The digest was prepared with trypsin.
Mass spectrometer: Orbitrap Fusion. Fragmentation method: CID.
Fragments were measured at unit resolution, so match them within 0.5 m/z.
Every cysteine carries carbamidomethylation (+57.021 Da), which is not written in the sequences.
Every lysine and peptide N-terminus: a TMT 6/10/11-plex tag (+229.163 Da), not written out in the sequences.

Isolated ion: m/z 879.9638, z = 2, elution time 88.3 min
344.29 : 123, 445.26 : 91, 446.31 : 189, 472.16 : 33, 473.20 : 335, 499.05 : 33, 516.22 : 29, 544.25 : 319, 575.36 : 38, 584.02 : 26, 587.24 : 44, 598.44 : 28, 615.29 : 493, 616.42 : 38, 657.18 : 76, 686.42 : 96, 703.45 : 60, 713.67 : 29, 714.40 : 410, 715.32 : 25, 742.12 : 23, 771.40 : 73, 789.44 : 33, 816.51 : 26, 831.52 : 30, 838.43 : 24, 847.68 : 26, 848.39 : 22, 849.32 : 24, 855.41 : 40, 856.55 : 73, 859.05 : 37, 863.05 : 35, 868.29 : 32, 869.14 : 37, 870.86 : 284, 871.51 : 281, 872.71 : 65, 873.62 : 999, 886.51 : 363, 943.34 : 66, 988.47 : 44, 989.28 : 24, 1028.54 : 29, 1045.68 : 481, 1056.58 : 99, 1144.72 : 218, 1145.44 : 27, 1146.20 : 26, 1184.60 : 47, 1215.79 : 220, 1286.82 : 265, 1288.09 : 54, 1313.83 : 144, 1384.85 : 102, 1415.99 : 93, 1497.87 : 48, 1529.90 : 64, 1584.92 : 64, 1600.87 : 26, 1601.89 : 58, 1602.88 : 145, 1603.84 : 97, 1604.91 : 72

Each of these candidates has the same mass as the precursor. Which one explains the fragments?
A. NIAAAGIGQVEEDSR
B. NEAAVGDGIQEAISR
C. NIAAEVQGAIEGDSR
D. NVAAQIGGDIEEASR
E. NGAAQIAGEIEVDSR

Result: B, NEAAVGDGIQEAISR.

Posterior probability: 0.99
Fragment matches: 344.29 b1, 445.26 a2, 446.31 y4, 473.20 b2, 544.25 b3, 575.36 y5, 598.44 b4-NH3, 615.29 b4, 616.42 b4 isotope, 686.42 a5 or y6-NH3, 703.45 y6, 714.40 b5, 715.32 b5 isotope, 771.40 b6, 816.51 y7, 855.41 y8-H2O, 856.55 y8-NH3, 870.86 p-H2O^2, 873.62 y8, 886.51 b7, 943.34 b8, 988.47 y9, 989.28 y9 isotope, 1045.68 y10, 1056.58 b9, 1144.72 y11, 1184.60 b10, 1215.79 y12, 1286.82 y13, 1313.83 b11, 1384.85 b12, 1415.99 y14, 1497.87 b13, 1584.92 b14